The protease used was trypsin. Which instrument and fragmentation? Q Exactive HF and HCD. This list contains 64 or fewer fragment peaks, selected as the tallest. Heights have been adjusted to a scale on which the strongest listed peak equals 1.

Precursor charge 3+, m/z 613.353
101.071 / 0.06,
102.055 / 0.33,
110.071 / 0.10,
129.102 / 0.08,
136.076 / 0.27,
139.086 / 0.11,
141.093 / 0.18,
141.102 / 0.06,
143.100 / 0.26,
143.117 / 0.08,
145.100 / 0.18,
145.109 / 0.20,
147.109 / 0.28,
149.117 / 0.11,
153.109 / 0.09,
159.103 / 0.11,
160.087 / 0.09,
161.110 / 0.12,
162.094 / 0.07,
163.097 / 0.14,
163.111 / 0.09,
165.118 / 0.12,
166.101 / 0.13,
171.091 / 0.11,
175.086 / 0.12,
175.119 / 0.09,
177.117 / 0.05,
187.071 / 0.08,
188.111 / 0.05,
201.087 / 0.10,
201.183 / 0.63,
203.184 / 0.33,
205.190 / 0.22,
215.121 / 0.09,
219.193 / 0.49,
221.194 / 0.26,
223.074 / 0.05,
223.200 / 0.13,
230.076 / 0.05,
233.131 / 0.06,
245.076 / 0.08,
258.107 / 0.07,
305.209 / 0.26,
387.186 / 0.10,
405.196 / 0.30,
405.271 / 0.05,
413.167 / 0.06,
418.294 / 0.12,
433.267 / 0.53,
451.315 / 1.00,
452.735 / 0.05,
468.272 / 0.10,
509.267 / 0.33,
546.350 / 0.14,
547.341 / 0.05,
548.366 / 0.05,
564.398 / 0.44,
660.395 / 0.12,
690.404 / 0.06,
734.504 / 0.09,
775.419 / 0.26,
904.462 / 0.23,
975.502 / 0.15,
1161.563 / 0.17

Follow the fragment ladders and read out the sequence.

The precursor's neutral mass is 1837.037 Da, given m/z 613.353 and charge 3+.

y series | from C-terminus | start H2O + H+ (19.018):
y1 451.315: +432.297 = K(+304.21)
y2 564.398: +113.083 = L/I
y4 734.504: +170.106 = a gap that fits A + V, or G + L/I (order open)
From the last y ion to the whole peptide (MH+): 1103.54 = a stretch that the mass alone does not identify

b ladder, read from the N-terminal end, beginning with a proton (1.007):
b1 433.267: +432.260 = Q with the terminal +304.21
b2 546.350: +113.083 = L/I
b3 660.395: +114.045 = N
b4 775.419: +115.024 = D
b5 904.462: +129.043 = E
b6 975.502: +71.040 = A
b? 1161.563: +186.061 = a gap that fits W, or A + D, or E + G (order open)
Last b ion to whole peptide (MH+, less water): 658.47 = a stretch that the mass alone does not identify

b 975.502 plus y 734.504 differs from the neutral mass plus two protons by 129.05 = E
b 1161.563 plus y 734.504 differs from the neutral mass plus two protons by 57.02 = G
b 1161.563 plus y 564.398 differs from the neutral mass plus two protons by 113.09 = L/I

The peptide that matches is [iTRAQ8plex]-QLNDEAEGLLK[iTRAQ8plex], with a calculated mass of 1837.041 Da. These steps cannot tell L from I.

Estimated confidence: 99%
Fragment annotation: 451.315 [y1] | 433.267 [b1] | 564.398 [y2] | 102.055 [immonium E] | 305.209 [intact tag] | 775.419 [b4] | 904.462 [b5] | 1161.563 [b8] | 975.502 [b6] | 546.350 [b2] | 660.395 [b3] | 734.504 [y4] | 258.107 [internal-AEG] | 101.071 [immonium Q] | 405.271 [a1]